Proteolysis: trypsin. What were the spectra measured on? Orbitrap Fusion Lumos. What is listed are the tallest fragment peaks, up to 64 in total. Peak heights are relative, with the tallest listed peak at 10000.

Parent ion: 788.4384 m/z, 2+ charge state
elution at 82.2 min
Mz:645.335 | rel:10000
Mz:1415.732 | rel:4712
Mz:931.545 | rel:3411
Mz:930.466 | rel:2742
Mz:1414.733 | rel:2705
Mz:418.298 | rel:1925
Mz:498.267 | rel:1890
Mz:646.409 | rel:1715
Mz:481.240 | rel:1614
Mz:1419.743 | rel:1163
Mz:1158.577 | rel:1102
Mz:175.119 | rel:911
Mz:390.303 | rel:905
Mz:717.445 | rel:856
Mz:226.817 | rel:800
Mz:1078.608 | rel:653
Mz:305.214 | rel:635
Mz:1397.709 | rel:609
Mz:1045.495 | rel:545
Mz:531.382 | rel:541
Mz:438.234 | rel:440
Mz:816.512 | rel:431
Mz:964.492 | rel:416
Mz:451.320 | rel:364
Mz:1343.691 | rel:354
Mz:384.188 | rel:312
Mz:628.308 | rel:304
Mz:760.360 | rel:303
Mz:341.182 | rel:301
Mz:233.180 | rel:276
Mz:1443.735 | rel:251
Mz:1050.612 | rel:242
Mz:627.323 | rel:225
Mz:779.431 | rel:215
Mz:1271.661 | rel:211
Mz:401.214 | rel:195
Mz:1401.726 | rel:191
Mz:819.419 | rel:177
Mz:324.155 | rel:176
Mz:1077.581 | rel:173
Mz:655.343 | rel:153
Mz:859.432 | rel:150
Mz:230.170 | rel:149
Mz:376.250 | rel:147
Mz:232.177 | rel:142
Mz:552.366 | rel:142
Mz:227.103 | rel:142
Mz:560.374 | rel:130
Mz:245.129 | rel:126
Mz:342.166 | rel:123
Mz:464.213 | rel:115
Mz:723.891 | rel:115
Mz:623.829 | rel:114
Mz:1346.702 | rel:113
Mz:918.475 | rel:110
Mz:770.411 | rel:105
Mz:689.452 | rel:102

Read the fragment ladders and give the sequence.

The neutral mass of the precursor (m/z 788.4384, 2+) is 1574.862 Da.

y series, read from the C-terminus, beginning at water plus a proton (19.018):
y1 175.119: +156.101 = R
y3 401.214: +226.095 = tentatively E + P, order unknown
y4 498.267: +97.053 = P
y5 645.335: +147.068 = F
y6 760.360: +115.025 = D
y7 859.432: +99.072 = V
y8 930.466: +71.034 = A
y9 1045.495: +115.029 = D
y10 1158.577: +113.082 = L/I
MH+ - last y ion: 417.29 = L/I with the terminal +304.21

Reading from the N-terminal end, the b series starts at a proton (1.007):
b1 418.298: +417.291 = L/I with the terminal +304.21
b2 531.382: +113.084 = L/I
b3 646.409: +115.027 = D
b4 717.445: +71.036 = A
b5 816.512: +99.067 = V
b6 931.545: +115.033 = D
b7 1078.608: +147.063 = F

So far the sequence reads (tmtpro)-LLDAVDFP(226.095 Da)R, with masses in place of the unread parts. L stands for leucine or isoleucine, which have the same mass.

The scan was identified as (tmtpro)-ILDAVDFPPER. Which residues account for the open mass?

226.095 Da is PE, whose residues add up to 226.095.
The peptide's calculated mass is 1574.863 Da.

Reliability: confident
What each peak is: 175.119 [y1], 227.103 [PE internal], 245.129 [FP internal], 305.214 [cleaved tag], 324.155 [PPE internal], 384.188 [y3-NH3], 390.303 [a1], 401.214 [y3], 418.298 [b1], 481.240 [y4-NH3], 498.267 [y4], 531.382 [b2], 627.323 [y5-H2O], 628.308 [y5-NH3], 645.335 [y5], 646.409 [b3], 689.452 [a4], 717.445 [b4], 760.360 [y6], 779.431 [prec-H2O++], 816.512 [b5], 859.432 [y7], 930.466 [y8], 931.545 [b6], 1045.495 [y9], 1050.612 [a7], 1078.608 [b7], 1158.577 [y10]